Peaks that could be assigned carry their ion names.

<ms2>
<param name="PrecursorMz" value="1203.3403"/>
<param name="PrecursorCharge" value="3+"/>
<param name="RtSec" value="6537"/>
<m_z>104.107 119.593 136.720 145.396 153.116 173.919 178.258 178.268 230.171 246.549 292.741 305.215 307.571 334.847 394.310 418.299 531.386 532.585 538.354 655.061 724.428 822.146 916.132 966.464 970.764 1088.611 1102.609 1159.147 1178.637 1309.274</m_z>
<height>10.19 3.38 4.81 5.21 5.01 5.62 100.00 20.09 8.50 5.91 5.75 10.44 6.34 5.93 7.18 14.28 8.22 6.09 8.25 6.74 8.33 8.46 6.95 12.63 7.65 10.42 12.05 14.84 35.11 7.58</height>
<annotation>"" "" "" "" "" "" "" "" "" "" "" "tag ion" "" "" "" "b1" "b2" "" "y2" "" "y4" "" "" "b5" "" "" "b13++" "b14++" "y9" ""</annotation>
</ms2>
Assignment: [TMTpro]-LIC[Carbamidomethyl]C[Carbamidomethyl]DILDVLDK[TMTpro]HLIPAANTGESK[TMTpro] (90%)
Modifications: a TMTpro tag on the N-terminus, carbamidomethylation on C3, carbamidomethylation on C4, a TMTpro tag on K12 and a TMTpro tag on K24 | Elemental formula: C140[13C]21H270N34[15N]6O47S2 | Calculated monoisotopic mass: 3606.9935 Da | Precursor error: +1.5 ppm | Intensity explained: 33% | Order not fixed by the main ion series: C3-D5, I6-H13, P16-T20, G21-E22, S23-K24

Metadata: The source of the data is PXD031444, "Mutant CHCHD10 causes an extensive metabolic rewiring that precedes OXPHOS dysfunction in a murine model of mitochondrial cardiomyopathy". The biological source of the sample is Mus musculus. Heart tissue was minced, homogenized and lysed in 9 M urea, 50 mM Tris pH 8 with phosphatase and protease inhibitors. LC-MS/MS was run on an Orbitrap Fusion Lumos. The sample: material: heart. Peptides were generated by digestion with trypsin. Spectra were acquired by HCD fragmentation; the instrument was Orbitrap Fusion Lumos.